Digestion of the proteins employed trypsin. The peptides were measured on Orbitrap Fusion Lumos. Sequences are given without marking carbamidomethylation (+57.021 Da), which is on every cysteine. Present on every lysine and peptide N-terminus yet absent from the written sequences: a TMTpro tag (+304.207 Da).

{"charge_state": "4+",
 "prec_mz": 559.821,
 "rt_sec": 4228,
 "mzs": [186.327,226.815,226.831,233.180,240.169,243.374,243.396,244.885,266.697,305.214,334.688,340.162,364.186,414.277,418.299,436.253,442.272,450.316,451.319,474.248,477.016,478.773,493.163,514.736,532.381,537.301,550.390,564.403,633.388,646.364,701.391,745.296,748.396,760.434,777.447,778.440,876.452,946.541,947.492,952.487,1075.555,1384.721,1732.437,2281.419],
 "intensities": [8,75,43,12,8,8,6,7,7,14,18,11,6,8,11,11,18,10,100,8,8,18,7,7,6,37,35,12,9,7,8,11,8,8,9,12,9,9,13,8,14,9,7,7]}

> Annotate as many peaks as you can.
y1 +K at 451.319, y2 +V at 550.390, b1 +M at 436.253, b2 +T at 537.301, b5 +PGG at 748.396, b6 +Q at 876.452, b7 +A at 947.492, b8 +Q at 1075.555, y2-H2O at 532.381, int. PGGQ at 340.162, whole tag at 305.214

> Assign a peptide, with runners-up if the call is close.
MTPGGQAQIGNVDLVK - 99%

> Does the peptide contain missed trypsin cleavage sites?
No missed sites.

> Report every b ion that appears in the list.
b1, b2, b5, b6, b7 and b8.

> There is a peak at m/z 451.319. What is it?
The signal at m/z 451.319 corresponds to y1, namely the last residue (K), charge 1+.